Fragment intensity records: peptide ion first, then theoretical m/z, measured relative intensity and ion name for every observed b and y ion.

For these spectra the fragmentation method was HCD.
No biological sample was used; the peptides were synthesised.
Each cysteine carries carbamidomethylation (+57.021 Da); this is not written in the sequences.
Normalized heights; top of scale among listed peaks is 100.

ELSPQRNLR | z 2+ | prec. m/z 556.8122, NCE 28
(175.1190 26) y1
(243.1339 11) b2
(288.2030 2) y2
(330.1660 4) b3
(392.2328 9) y6++
(402.2459 5) y3
(435.7488 11) y7++
(492.2909 100) y8++
(711.3784 2) b6
(783.4584 3) y6
(825.4213 3) b7
(938.5054 16) b8

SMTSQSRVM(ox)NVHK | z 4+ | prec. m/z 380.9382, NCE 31
(147.1128 64) y1
(219.0798 27) b2
(284.1717 53) y2
(493.7636 77) y8++
(557.7929 82) y9++
(601.3090 100) y10++
(651.8328 19) y11++

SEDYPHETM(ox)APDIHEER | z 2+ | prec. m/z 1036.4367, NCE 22
(175.1190 9) y1
(304.1616 14) y2
(332.1089 7) b3
(433.2041 7) y3
(570.2631 16) y4
(683.3471 35) y5
(729.2839 9) b6
(740.8279 8) y12++
(789.3543 100) y13++
(858.3264 27) b7
(870.8859 75) y14++
(895.4268 22) y7
(928.3994 28) y15++
(966.4639 16) y8
(1177.4467 16) b10
(1214.5470 23) y10
(1343.5896 6) y11
(1389.5264 18) b12
(1502.6104 8) b13
(1577.7013 8) y13
(1897.7545 6) b16

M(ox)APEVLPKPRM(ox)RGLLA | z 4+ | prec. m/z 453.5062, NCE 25
(203.1390 1) y2
(219.0798 8) b2
(385.5657 7) y10+++
(416.7447 1) y7++
(423.2604 2) y11+++
(445.1751 3) b4
(456.2832 4) y12+++
(465.2711 4) y8++
(499.2974 2) y13+++
(529.3186 1) y9++
(531.6484 100) y14+++
(544.2436 7) b5
(555.3274 9) y15+++
(577.8450 61) y10++
(634.3870 6) y11++
(657.3276 1) b6
(683.9212 10) y12++
(748.4425 5) y13++

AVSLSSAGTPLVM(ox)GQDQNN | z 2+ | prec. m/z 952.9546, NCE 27
(133.0608 6) y1
(171.1128 11) b2
(247.1037 27) y2
(258.1448 18) b3
(371.2289 9) b4
(375.1623 10) y3
(458.2609 11) b5
(490.1892 11) y4
(616.3301 7) b7
(673.3515 5) b8
(675.2693 17) y6
(774.3992 18) b9
(822.3047 44) y7
(921.3730 20) y8
(984.5360 10) b11
(1083.6045 5) b12
(1131.5099 100) y10
(1230.6399 4) b13
(1232.5576 6) y11
(1289.5791 14) y12
(1360.6162 7) y13
(1447.6482 5) y14

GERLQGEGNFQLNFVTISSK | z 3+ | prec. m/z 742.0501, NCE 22
(147.1128 12) y1
(187.0713 6) b2
(234.1448 15) y2
(321.1719 46) b6++
(321.1768 46) y3
(434.2609 19) y4
(471.2254 14) b9++
(535.3086 50) y5
(544.7596 52) b10++
(568.8192 10) y10++
(584.3151 31) b5
(608.7889 73) b11++
(634.3770 42) y6
(641.3365 12) b6
(642.3533 24) y11++
(665.3309 58) b12++
(722.3524 37) b13++
(770.3792 35) b7
(781.4454 39) y7
(795.8866 26) b14++
(827.4006 14) b8
(845.4208 32) b15++
(895.4883 100) y8
(941.4435 48) b9
(1008.5724 78) y9
(1088.5120 14) b10
(1136.6310 27) y10

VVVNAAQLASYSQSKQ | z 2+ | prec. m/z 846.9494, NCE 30
(147.0764 10) y1
(199.1441 100) b2
(275.1714 22) y2
(298.2125 17) b3
(362.2034 31) y3
(412.2554 12) b4
(483.2926 28) b5
(490.2620 15) y4
(554.3297 15) b6
(577.2940 47) y5
(682.3882 10) b7
(740.3574 22) y6
(747.8810 2) y14++
(795.4723 12) b8
(827.3893 53) y7
(866.5094 5) b9
(898.4265 73) y8
(953.5414 2) b10
(1011.5106 45) y9
(1139.5691 34) y10
(1210.6062 50) y11
(1281.6433 22) y12
(1395.6863 30) y13
(1494.7546 16) y14
(1593.8231 1) y15

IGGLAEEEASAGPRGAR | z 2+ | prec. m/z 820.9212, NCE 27
(175.1190 66) y1
(228.1343 28) b3
(303.1775 31) y3
(341.2183 12) b4
(421.7332 20) y9++
(486.2545 66) y10++
(550.7758 100) y11++
(613.3528 16) y6
(650.8157 21) y13++
(670.3406 18) b7
(684.3900 11) y7
(707.3577 34) y14++
(735.8684 81) y15++
(764.3792 31) y16++
(799.3832 31) b8
(842.4591 52) y9
(971.5017 29) y10
(1085.5110 11) b12
(1100.5443 15) y11
(1338.6648 13) b14
(1395.6863 12) b15
(1466.7234 50) b16

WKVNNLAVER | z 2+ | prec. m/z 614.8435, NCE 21
(175.1190 7) y1
(304.1616 6) y2
(315.1815 41) b2
(403.2299 4) y3
(414.2500 18) b3
(474.2671 9) y4
(521.8038 31) y9++
(528.2929 2) b4
(587.3511 4) y5
(701.3940 8) y6
(755.4199 2) b6
(815.4370 35) y7
(826.4570 2) b7
(914.5054 100) y8
(925.5254 2) b8
(1042.6003 2) y9
(1054.5680 6) b9

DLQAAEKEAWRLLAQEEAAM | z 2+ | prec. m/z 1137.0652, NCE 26
(150.0583 1) y1
(221.0954 1) y2
(229.1183 2) b2
(292.1326 1) y3
(357.1768 9) b3
(421.1751 3) y4
(428.2140 11) b4
(499.2511 11) b5
(550.2177 5) y5
(628.2937 12) b6
(678.2763 13) y6
(749.3134 18) y7
(756.3887 2) b7
(762.9121 3) b13++
(798.4307 4) b14++
(823.4219 4) y14++
(862.4600 22) b15++
(885.4312 10) b8
(887.9432 2) y15++
(923.4618 5) y16++
(926.9813 33) b16++
(956.4683 9) b9
(958.9803 7) y17++
(975.4816 3) y9
(991.5025 56) b17++
(1023.0096 6) y18++
(1027.0211 77) b18++
(1062.5397 100) b19++
(1079.5516 20) y19++
(1131.5826 8) y10
(1142.5476 5) b10
(1298.6488 3) b11
(1317.6620 6) y11
(1388.6991 4) y12
(1411.7328 1) b12
(1524.8169 2) b13

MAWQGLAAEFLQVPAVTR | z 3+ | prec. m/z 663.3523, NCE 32
(175.1190 12) y1
(203.0849 2) b2
(272.1661 25) y5++
(375.2350 4) y3
(389.1642 2) b3
(446.2722 8) y4
(517.2228 3) b4
(543.3250 100) y5
(574.2442 2) b5
(642.3933 25) y6
(687.3283 6) b6
(758.3654 7) b7
(770.4519 36) y7
(829.4025 7) b8
(883.5359 9) y8
(1030.6044 4) y9
(1105.5135 13) b10
(1159.6470 2) y10
(1218.5975 2) b11